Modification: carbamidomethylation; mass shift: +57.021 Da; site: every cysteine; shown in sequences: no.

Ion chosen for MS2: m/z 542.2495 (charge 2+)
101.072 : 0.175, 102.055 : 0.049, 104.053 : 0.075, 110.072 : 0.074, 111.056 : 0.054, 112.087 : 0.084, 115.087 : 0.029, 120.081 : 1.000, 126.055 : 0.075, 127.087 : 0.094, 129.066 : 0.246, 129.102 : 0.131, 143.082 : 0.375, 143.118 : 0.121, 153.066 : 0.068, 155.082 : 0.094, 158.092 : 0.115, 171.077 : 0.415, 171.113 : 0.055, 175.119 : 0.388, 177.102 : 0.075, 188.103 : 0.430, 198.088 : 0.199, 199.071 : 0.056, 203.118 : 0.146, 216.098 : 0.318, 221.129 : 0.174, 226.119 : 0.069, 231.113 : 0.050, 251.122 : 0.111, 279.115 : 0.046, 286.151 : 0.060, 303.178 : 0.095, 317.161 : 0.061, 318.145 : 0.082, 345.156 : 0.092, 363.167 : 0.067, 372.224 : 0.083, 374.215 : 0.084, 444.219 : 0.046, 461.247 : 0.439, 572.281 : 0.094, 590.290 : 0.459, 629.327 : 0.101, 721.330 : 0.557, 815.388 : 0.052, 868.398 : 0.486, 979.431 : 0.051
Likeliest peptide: NTFMESAGAR 99%
Elemental formula: C44H70N14O16S | Error: +2.7 ppm | Bonds covered: 7 of 9 | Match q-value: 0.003 | From protein: Collagen alpha-1(XII) chain (COL12A1, A0A3Q2HPX3) | Location: 229-238
Marked peaks: 101.07 = internal-AG-CO | 102.06 = imm(E) | 104.05 = imm(M) | 112.09 = imm(R-NH3) | 120.08 = imm(F) | 129.07 = internal-AG | 158.09 = y1-NH3 | 175.12 = y1 | 188.10 = a2 | 198.09 = b2-H2O | 199.07 = b2-NH3 | 216.10 = b2 | 251.12 = internal-FM-CO | 279.12 = internal-FM | 286.15 = y3-NH3 | 303.18 = y3 | 345.16 = b3-H2O | 363.17 = b3 | 374.22 = y4 | 444.22 = y5-NH3 | 461.25 = y5 | 572.28 = y6-H2O | 590.29 = y6 | 721.33 = y7 | 868.40 = y8

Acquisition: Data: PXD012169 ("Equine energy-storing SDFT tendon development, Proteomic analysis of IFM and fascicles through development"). Sample species: Equus caballus. Recorded for this sample: material: superficial digital flexor tendon fascicles. Enzyme used for proteolysis: trypsin. The instrument was Q Exactive.